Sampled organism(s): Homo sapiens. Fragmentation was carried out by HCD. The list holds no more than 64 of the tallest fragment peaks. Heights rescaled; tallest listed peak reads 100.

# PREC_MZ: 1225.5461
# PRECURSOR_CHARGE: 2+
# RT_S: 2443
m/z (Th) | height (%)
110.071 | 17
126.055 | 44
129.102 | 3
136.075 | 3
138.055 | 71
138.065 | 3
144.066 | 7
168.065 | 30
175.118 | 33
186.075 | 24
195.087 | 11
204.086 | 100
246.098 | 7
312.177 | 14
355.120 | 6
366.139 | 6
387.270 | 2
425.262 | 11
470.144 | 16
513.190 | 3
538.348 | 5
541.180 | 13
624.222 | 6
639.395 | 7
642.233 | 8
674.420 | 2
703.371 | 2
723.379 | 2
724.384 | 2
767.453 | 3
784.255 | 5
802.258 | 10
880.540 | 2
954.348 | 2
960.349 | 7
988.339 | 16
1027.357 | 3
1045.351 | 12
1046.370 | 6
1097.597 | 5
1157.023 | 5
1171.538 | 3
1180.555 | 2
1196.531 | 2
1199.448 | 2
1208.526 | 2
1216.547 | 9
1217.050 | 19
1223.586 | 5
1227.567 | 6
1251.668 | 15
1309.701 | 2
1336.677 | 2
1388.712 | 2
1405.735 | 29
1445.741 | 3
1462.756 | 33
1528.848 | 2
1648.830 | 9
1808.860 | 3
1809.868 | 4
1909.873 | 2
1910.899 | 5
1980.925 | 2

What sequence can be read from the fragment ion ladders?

With m/z 1225.5461 and charge 2+, the precursor has a neutral mass of 2449.078 Da.

With water plus a proton (19.018) as the starting point, the y ladder from the C-terminus reads:
y1 175.118: +156.100 = R
y2 312.177: +137.059 = H
y3 425.262: +113.085 = L/I
y4 538.348: +113.086 = L/I
y5 639.395: +101.047 = T
y6 767.453: +128.058 = Q
y7 880.540: +113.087 = L/I
y9 1097.597: +217.057 = a gap, perhaps C(+57.02) + G
y11 1251.668: +154.071 = a gap, perhaps G + P
y13 1405.735: +154.067 = a gap, perhaps G + P
y14 1462.756: +57.021 = G
y15 1648.830: +186.074 = W
y16 1808.860: +160.030 = C(+57.02)
MH+ - last y ion: 641.22 = an open gap

With a proton (1.007) as the starting point, the b ladder from the N-terminus reads:
b2 195.087: +194.080 = a gap, perhaps G + H
b3 355.120: +160.033 = C(+57.02)
b4 470.144: +115.024 = D
b5 541.180: +71.036 = A
b6 642.233: +101.053 = T
b7 802.258: +160.025 = C(+57.02)
b8 988.339: +186.081 = W
b9 1045.351: +57.012 = G

Combined: <194.080>C[Carbamidomethyl]DATC[Carbamidomethyl]WG<154.067><154.071><217.057>LQTLLHR. These steps give only the mass of each gap. Each L may be isoleucine.

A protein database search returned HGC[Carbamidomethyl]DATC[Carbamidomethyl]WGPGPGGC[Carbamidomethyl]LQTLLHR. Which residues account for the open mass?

HG accounts for the 194.080 gap (calc. 194.080).
PG accounts for the 154.067 gap (calc. 154.074).
PG accounts for the 154.071 gap (calc. 154.074).
GC[Carbamidomethyl] accounts for the 217.057 gap (calc. 217.052).
Whole peptide: calculated 2449.084 Da, measured 2449.078.

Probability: 99%
Peak labels:
175.118	y1 +R
312.177	y2 +H
425.262	y3 +L
538.348	y4 +L
639.395	y5 +T
767.453	y6 +Q
880.540	y7 +L
1097.597	y9 +GC[Carbamidomethyl]
1251.668	y11 +PG
1405.735	y13 +PG
703.371	y13^2
1462.756	y14 +G
1648.830	y15 +W
1808.860	y16 +C[Carbamidomethyl]
1980.925	y18 +AT
1157.023	y21^2 +GC[Carbamidomethyl]D
195.087	b2 +HG
355.120	b3 +C[Carbamidomethyl]
470.144	b4 +D
541.180	b5 +A
642.233	b6 +T
802.258	b7 +C[Carbamidomethyl]
988.339	b8 +W
1045.351	b9 +G
1199.448	b11 +PG
1388.712	y13-NH3
1445.741	y14-NH3
723.379	y14-NH3^2
624.222	b6-H2O
784.255	b7-H2O
1027.357	b9-H2O
513.190	a5
960.349	a8
1216.547	precursor-H2O^2
1217.050	precursor-NH3^2
110.071	imm. H
1809.868	y16 13C